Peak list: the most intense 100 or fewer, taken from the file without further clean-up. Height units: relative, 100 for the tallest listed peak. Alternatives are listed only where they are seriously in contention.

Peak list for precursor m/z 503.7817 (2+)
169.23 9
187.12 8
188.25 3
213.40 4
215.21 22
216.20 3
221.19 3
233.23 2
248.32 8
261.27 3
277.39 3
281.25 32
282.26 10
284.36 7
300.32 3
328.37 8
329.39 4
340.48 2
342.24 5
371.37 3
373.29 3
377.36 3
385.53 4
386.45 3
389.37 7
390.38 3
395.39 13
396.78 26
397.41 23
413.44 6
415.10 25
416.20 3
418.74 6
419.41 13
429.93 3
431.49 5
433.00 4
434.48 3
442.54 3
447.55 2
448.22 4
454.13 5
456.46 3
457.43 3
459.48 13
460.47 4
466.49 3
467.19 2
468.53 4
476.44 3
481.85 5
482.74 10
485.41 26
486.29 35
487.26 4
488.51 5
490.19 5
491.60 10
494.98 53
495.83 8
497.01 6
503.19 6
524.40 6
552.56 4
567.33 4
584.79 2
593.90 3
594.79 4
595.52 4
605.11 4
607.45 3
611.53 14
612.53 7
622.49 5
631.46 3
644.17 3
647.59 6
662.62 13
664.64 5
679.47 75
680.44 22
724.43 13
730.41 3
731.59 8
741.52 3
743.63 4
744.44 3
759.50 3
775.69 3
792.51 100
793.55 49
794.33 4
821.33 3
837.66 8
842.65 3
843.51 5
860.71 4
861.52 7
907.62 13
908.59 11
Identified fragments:
y2 +TK: 248.32
y3 +F: 395.39
y5 +NI: 622.49
y6 +G: 679.47
y7 +I: 792.51
y7 2+: 396.78
y8 +D: 907.62
b2 +VD: 215.21
b3 +I: 328.37
b7: 759.50
y3-H2O: 377.36
b7-H2O: 741.52
b8-NH3: 843.51
a3: 300.32
parent-H2O 2+: 494.98
y6 iso1: 680.44
y7 iso1: 793.55
Match: VDIGNIFTK (99%)
Molecular formula: C46H75N11O14; Calculated mass: 1005.5495 Da; Residues whose order the peaks leave open: N5-I6, T8-K9

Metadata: Species listed for the study: Bathymodiolus thermophilus and Bathymodiolus azoricus. Sample conditions: material: gill tissue. enzyme=trypsin. Fragment masses are of low resolution, good to about 0.5 m/z.